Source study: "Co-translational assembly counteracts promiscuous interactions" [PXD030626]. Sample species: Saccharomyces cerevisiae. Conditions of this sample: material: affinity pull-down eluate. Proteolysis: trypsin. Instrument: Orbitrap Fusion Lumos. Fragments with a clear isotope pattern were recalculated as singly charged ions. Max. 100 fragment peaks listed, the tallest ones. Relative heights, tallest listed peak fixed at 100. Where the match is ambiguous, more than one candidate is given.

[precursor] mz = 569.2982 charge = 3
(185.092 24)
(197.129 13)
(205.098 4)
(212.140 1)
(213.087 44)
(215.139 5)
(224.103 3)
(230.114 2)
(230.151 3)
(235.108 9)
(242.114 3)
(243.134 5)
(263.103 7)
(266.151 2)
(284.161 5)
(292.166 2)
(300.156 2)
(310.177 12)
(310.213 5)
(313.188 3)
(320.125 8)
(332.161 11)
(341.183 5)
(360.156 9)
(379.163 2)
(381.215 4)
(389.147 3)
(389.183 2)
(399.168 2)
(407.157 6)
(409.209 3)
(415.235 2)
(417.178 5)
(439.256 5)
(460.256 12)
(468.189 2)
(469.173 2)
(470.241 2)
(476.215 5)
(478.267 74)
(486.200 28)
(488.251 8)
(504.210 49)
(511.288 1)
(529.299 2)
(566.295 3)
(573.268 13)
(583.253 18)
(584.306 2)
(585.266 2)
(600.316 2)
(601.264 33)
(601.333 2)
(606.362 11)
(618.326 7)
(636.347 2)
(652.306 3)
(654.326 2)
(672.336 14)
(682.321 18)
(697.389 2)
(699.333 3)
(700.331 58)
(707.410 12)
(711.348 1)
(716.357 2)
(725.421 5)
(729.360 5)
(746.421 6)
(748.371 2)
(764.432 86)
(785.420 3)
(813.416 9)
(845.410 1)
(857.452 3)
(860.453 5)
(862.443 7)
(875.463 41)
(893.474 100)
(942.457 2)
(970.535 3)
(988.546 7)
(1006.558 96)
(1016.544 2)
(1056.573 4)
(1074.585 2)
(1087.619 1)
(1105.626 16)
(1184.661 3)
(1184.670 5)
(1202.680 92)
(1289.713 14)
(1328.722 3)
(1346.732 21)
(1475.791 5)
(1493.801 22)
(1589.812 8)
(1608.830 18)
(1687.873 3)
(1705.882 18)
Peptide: PDFGSPVIEGTKPAYK
Reliability: secure, 99%
Next best: none
Formula: C79H120N18O24
Monoisotopic mass: 1704.8723 Da
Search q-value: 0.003
Protein match: Acetyl-CoA carboxylase (ACC1, Q00955)
Residues: 786-801
Protein's organism: Saccharomyces cerevisiae
Observed mass: 1704.873 Da
Termini: one end was not made by the enzyme
Peak annotations: 185.092: a2 | 197.129: internal PV | 205.098: internal FG | 212.140: internal TK-H2O | 213.087: b2 | 215.139: internal IE-CO | 224.103: internal GSP-H2O | 230.151: internal TK | 235.108: internal AY | 242.114: internal GSP | 243.134: internal IE | 263.103: internal DF | 266.151: internal SPV-H2O | 284.161: internal SPV | 292.166: y2-H2O | 300.156: internal IEG | 310.177: y2 | 310.213: internal PVI | 320.125: internal DFG | 332.161: a3 | 341.183: internal GSPV | 360.156: b3 | 381.215: y3 | 389.183: a4 | 399.168: b4-H2O | 407.157: internal DFGS | 417.178: b4 | 439.256: internal PVIE | 460.256: y4-H2O | 476.215: a5 | 478.267: y4 | 486.200: b5-H2O | 504.210: b5 | 573.268: a6 | 583.253: b6-H2O | 601.264: b6 | 606.362: y5 | 672.336: a7 | 682.321: b7-H2O | 700.331: b7 | 707.410: y6 | 746.421: y7-H2O | 764.432: y7 | 785.420: a8 | 813.416: b8 | 875.463: y8-H2O | 893.474: y8 | 942.457: b9 | 988.546: y9-H2O | 1006.558: y9 | 1087.619: y10-H2O | 1105.626: y10 | 1184.670: y11-H2O | 1202.680: y11 | 1289.713: y12 | 1328.722: y13-H2O | 1346.732: y13 | 1475.791: y14-H2O | 1493.801: y14 | 1608.830: y15 | 1705.882: parent